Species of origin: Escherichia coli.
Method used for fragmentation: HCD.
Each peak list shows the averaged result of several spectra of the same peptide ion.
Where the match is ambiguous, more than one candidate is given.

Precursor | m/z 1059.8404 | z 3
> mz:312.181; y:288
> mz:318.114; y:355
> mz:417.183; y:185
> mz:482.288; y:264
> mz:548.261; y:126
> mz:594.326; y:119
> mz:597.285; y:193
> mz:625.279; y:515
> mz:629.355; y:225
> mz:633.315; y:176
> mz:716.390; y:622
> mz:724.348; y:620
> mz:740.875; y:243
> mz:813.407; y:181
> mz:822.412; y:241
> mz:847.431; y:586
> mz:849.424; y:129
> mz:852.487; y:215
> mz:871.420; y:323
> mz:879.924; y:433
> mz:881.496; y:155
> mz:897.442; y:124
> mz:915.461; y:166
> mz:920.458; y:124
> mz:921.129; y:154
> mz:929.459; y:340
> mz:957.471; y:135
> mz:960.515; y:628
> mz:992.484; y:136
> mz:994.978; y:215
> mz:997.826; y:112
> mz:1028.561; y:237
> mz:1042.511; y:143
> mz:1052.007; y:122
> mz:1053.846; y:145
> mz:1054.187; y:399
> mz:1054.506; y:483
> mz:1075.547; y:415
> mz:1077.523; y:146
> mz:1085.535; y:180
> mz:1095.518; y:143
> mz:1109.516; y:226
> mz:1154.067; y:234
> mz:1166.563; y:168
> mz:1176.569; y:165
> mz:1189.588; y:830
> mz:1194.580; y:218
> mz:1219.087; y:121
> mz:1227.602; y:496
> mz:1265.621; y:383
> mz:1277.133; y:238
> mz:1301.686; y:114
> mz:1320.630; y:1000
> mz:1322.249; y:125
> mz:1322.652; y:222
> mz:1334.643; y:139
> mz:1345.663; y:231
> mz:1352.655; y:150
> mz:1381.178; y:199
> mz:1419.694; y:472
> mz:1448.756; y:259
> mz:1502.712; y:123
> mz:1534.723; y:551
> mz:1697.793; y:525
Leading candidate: ADMVAHVFHSVASKYDVMNDLMSFGIHR - very strong
Mods: none; Chemical formula: C140H213N39O40S3; Calculated mass: 3176.4994 Da; Cleavages seen: 24 of 27; Protein: Ubiquinone/menaquinone biosynthesis C-methyltransferase UbiE (ubiE, P0A887); Location: 22-49; Species: Escherichia coli; Order not fixed by the main ion series: A1-D2, G25-I26, H27-R28
Explained peaks:
mz,ion
312.181,y2
482.288,y4
629.355,y5
716.390,y6
847.431,y7
960.515,y8
1075.547,y9
1189.588,y10
1320.630,y11
1419.694,y12
1534.723,y13
1697.793,y14
992.484,y17^2
1085.535,y19^2
1154.067,y20^2
1227.602,y21^2
1277.133,y22^2
1345.663,y23^2
1381.178,y24^2
997.826,y26^3
318.114,b3
417.183,b4
625.279,b6
724.348,b7
871.420,b8
1095.518,b10
548.261,b10^2
1194.580,b11
1265.621,b12
633.315,b12^2
1352.655,b13
740.875,b14^2
822.412,b15^2
879.924,b16^2
929.459,b17^2
994.978,b18^2
1052.007,b19^2
1109.516,b20^2
1219.087,y21-NH3^2
1176.569,b11-H2O
1334.643,b13-H2O
813.407,b15-H2O^2
920.458,b17-H2O^2
597.285,a6
1053.846,parent-H2O^3
1054.187,parent-H2O^3 iso1
1054.506,parent-H2O^3 iso2